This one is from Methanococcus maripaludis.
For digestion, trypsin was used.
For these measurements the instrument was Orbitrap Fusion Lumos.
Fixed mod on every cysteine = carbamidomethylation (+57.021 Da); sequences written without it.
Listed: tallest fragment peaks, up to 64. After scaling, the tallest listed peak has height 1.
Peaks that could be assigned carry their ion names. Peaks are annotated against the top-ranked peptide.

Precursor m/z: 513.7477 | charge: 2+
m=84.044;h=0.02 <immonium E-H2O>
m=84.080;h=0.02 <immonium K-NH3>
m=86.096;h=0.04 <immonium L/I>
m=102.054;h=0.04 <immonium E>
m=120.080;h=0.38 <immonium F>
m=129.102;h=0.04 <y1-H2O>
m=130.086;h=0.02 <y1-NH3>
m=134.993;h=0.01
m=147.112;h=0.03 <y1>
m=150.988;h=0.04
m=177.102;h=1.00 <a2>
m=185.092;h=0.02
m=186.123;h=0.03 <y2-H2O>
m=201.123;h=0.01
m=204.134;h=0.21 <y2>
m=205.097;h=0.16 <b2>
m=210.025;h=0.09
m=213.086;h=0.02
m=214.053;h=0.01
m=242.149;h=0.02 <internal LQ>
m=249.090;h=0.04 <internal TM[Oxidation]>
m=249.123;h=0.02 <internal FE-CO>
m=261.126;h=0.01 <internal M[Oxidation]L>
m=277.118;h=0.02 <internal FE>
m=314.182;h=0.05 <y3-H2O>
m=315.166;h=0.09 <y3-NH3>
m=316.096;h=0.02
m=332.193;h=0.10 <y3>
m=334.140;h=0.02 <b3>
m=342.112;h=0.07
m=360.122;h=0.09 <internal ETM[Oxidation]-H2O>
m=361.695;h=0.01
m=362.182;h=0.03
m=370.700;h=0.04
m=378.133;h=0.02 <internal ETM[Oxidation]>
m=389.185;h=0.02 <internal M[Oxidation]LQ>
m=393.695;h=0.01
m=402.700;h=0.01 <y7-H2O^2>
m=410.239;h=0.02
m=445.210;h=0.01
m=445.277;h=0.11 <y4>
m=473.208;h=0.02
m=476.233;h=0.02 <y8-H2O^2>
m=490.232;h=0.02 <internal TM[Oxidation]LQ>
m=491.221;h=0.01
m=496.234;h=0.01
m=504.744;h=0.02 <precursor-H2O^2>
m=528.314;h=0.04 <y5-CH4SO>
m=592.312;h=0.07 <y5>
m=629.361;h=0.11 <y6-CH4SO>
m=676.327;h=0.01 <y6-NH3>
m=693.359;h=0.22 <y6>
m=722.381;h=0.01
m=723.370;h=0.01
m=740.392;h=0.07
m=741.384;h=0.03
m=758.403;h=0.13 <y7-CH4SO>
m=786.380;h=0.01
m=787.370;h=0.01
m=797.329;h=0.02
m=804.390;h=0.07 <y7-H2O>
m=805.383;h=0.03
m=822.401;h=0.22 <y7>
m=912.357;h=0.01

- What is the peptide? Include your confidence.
  GFETM[Oxidation]LQGK
How sure: 0.99